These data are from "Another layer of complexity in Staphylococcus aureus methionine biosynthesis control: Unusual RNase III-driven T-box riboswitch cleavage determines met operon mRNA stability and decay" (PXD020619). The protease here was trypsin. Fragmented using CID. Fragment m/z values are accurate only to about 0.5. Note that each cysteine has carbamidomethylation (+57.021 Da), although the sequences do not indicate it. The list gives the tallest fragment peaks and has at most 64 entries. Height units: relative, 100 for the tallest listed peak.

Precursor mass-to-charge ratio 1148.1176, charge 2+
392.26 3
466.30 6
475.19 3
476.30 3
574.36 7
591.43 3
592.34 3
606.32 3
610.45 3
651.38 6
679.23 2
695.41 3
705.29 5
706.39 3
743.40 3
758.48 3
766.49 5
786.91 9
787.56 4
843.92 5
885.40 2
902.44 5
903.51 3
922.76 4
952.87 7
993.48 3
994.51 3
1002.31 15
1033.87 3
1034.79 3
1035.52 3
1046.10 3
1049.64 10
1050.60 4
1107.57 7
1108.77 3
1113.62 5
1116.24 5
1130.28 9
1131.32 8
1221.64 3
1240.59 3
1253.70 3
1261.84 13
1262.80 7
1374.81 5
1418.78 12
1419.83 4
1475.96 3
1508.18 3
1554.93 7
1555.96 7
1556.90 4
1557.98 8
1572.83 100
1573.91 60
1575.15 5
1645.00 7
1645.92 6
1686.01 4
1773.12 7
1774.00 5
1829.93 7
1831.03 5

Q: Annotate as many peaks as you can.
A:
| m/z | ion |
|---|---|
| 392.26 | b3 |
| 466.30 | y4 |
| 592.34 | b5-H2O |
| 610.45 | b5 |
| 651.38 | y6 |
| 695.41 | a6 |
| 705.29 | b6-H2O |
| 766.49 | y7 |
| 786.91 | y14++ |
| 885.40 | y8-NH3 |
| 902.44 | y8 |
| 1002.31 | y18++ |
| 1049.64 | y9 |
| 1050.60 | y9 13C |
| 1261.84 | y11 |
| 1262.80 | y11 13C |
| 1374.81 | y12 |
| 1475.96 | y13 |
| 1554.93 | y14-H2O |
| 1572.83 | y14 |
| 1573.91 | y14 13C |
| 1645.00 | b14 |
| 1645.92 | b14 13C |
| 1686.01 | y15 |
| 1773.12 | y16 |
| 1774.00 | y16 13C |
| 1829.93 | b16 |
| 1831.03 | b16 13C |

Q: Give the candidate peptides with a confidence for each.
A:
1. YEVMSIPTLIVFK[+8.0142]DGQPVDK[+8.0142] (99%)